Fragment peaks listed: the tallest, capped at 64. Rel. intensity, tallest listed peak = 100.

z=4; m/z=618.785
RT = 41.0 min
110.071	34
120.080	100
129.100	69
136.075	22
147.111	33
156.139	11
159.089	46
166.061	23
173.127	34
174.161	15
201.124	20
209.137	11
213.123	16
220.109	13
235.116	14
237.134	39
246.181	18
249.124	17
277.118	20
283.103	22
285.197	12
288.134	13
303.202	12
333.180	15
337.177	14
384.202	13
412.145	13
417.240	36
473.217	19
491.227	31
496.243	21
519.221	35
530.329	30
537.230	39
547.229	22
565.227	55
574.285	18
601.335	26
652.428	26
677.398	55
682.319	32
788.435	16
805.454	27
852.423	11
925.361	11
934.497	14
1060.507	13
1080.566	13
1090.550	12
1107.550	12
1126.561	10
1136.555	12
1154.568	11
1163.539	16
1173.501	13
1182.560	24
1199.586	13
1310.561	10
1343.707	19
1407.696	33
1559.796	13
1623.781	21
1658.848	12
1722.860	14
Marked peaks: y1 +K (147.111), y3 +DA (333.180), y4 +Y (496.243), y5 +W (682.319), y7 +GL (852.423), b2 +VH (237.134), b3 +F (384.202), y2-NH3 (201.124), a2 (209.137), imm(H) (110.071), imm(F) (120.080), imm(Y) (136.075), imm(W) (159.089)
Peptide matches:
* VHFTPSHGWMNDPNGLWYDAK | probable
Mods: none
Formula: C114H154N30O31S
Theoretical neutral mass: 2471.1117 Da
Matched intensity: 27%
Cleavages seen: 7 of 20
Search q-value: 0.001
Neutral mass: 2471.111 Da
Peptide ends: one end was not made by the enzyme

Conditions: The digestion used trypsin.